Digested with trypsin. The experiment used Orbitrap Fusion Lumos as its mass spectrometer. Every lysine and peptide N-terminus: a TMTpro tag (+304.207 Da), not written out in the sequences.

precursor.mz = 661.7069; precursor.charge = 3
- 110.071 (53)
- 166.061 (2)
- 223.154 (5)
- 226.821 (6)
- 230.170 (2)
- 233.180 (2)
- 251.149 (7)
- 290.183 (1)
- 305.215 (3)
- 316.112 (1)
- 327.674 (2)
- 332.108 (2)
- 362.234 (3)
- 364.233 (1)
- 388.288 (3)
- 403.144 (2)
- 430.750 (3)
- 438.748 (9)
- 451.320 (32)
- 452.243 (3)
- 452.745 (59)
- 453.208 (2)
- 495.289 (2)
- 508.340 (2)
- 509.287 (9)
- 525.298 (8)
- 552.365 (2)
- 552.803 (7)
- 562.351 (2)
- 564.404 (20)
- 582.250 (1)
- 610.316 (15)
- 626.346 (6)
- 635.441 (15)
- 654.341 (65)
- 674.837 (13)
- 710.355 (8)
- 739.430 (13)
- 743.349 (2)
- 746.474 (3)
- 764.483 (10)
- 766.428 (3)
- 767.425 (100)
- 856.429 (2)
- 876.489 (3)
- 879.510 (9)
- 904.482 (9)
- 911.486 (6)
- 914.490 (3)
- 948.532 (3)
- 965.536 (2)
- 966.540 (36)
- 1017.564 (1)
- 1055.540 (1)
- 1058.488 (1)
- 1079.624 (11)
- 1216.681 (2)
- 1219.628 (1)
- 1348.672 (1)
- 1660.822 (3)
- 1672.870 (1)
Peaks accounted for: y1+ +K = 451.320, y2+ +L = 564.404, y3+ +A = 635.441, y4+ +E = 764.483, y5+ +D = 879.510, y6+ +S = 966.540, y7+ +I = 1079.624, y8+ +H = 1216.681, b1+ +G = 362.234, b2+ +Y = 525.298, b3+ +E = 654.341, b4+ +I = 767.425, b5+ +H = 904.482, b5++ = 452.745, b6+ +I = 1017.564, b6++ = 509.287, b7++ +S = 552.803, b8+ +D = 1219.628, b8++ = 610.316, b9+ +E = 1348.672, b9++ = 674.837, b10++ +A = 710.355, y4-H2O+ = 746.474, y6-H2O+ = 948.532, a3+ = 626.346, a4+ = 739.430, a5+ = 876.489, int(IH-CO) = 223.154, int(IH) = 251.149, int(DEA) = 316.112, int(SDE) = 332.108, int(IHI) = 364.233, int(SDEA) = 403.144, int(HISD) = 453.208, Imm-H = 110.071, intact tag = 305.215
Possible sequences:
#1 GYEIHISDEALK - confident, 99%
PTMs: only the fixed ones
Calculated mass: 1982.0970 Da
Error: +0.9 ppm
Cleavages seen: 11 of 11
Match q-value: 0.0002
Precursor neutral mass: 1982.099 Da
Order not shown by the fragments: none